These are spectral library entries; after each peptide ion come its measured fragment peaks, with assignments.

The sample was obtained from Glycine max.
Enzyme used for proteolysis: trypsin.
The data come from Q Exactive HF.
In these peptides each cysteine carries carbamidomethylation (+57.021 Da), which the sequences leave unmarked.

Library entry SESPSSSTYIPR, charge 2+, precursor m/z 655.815
126.055:11
154.050:10
157.097:40 SP-CO internal
167.081:7 SP-H2O internal
171.076:13
175.119:12 y1
185.092:45 SP internal
189.087:63 a2
199.071:7 b2-H2O
203.066:7
217.082:100 b2
236.103:4
254.114:21 SPS-H2O internal
255.144:13 y2-NH3
272.126:13 SPS internal
272.171:64 y2
286.103:10 b3-H2O
304.113:21 b3
323.134:5
341.146:9
359.156:4 SPSS internal
385.255:17 y3
394.207:5
486.249:6
504.261:40 y9²⁺
538.771:12 y10-H2O²⁺
547.776:6 y10²⁺
548.324:20 y4
549.319:5
649.365:27 y5
736.399:39 y6
812.421:6
823.430:55 y7
874.429:5
892.452:8 y8-H2O
910.462:72 y8
920.438:4
989.489:5
1007.513:70 y9
1094.544:32 y10
Conf.: 99%

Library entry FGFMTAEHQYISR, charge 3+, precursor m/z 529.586
110.072:8 imm H
120.081:100 imm F
136.076:4 imm Y
141.102:3
155.118:5
159.091:3
160.079:3
173.092:3 TA internal
175.119:9 y1
177.102:15 a2
183.113:5 IS-H2O internal
200.139:28
201.123:3 IS internal
203.118:7
205.097:14 b2
215.085:3
228.134:6
251.121:6
262.150:5 y2
267.108:2 EH internal
286.122:2
352.165:3 b3
368.229:4
375.236:4 y3
385.255:8
402.212:4 y6²⁺
538.298:10 y4
552.778:3 y9²⁺
571.335:10
666.356:13 y5
700.378:7
743.428:2
783.380:2
803.414:15 y6
817.468:3
829.419:21
932.456:8 y7
952.488:3
1003.493:9 y8
1104.544:10 y9
Conf.: 99%

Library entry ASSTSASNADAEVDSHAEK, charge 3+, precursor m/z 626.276
129.065:12
129.102:40 y1-H2O
130.086:18 y1-NH3
131.081:30 a2
136.075:20
147.112:65 y1
158.783:14
159.076:100 b2
159.089:14
167.092:16
171.076:19
175.118:34
185.165:19
201.141:17
202.081:22 SN internal
210.087:16
225.042:16
239.095:27
240.097:66
258.107:27 ADA internal
334.194:20
571.281:36 y5
609.285:29
686.312:77 y6
785.380:82 y7
914.422:40 y8
985.457:65 y9
1100.493:35 y10
1285.576:30 y12
1396.594:26
Conf.: 99%

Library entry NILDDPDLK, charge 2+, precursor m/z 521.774
74.061:6
84.045:4
84.081:13 imm K-NH3
86.097:100 imm L/I
88.040:11 imm D
104.053:4
110.072:15
120.081:16
129.102:15 y1-H2O
130.086:6 y1-NH3
136.076:36
141.102:6
145.097:6
147.113:12 y1
155.118:11
159.092:7
173.092:7
173.128:7
175.119:7
183.113:13
200.139:72 a2
201.123:9
213.086:12 DP internal
228.134:11 b2
260.197:18 y2
306.156:5
326.170:6 PDL internal
328.114:7 DDP internal
344.146:4 LDD internal
456.294:5
472.276:26 y4
492.291:5
587.303:5 y5
602.277:5
658.348:6
702.328:5 y6
705.375:8
729.386:7
815.413:13 y7
929.506:5
Conf.: 99%